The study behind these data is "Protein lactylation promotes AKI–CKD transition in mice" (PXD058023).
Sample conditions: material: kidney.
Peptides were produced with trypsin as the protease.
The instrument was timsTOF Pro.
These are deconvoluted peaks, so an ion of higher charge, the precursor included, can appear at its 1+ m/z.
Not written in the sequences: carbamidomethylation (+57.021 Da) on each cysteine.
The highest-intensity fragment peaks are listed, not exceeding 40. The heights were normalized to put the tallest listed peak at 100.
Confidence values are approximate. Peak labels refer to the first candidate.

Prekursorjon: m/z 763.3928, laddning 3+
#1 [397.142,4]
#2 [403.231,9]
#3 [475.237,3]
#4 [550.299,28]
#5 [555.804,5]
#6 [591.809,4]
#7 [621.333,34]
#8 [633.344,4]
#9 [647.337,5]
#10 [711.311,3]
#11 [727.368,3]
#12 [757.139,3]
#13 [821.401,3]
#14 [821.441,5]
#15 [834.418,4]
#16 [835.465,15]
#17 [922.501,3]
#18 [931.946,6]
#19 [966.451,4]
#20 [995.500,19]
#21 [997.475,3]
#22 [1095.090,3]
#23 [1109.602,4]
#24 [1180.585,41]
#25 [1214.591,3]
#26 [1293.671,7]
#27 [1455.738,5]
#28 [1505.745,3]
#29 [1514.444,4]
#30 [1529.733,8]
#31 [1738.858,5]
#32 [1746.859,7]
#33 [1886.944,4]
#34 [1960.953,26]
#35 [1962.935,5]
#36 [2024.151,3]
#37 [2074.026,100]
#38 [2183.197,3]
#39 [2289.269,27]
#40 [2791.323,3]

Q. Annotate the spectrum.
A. 403.231 = y4, 550.299 = y5, 621.333 = y6, 835.465 = y7, 995.500 = y8, 1746.859 = y15, 1960.953 = y17, 2074.026 = y18, 922.501 = b9, 1180.585 = b11, 1293.671 = b12, 647.337 = b12 2+, 834.418 = b14 2+, 1738.858 = b15

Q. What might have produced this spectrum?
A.
  TIIVDGHSVEELCK[hydroxyisobutyryl]AFGQAK | very likely

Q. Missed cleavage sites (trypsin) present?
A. Count: 0.

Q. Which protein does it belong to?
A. Transketolase (Tkt, P40142), residues 213 to 232.

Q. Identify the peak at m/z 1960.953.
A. The ion y17 gives the peak at m/z 1960.953; it corresponds to the last 17 residues (VDGHSVEELCKAFGQAK), charge 1+.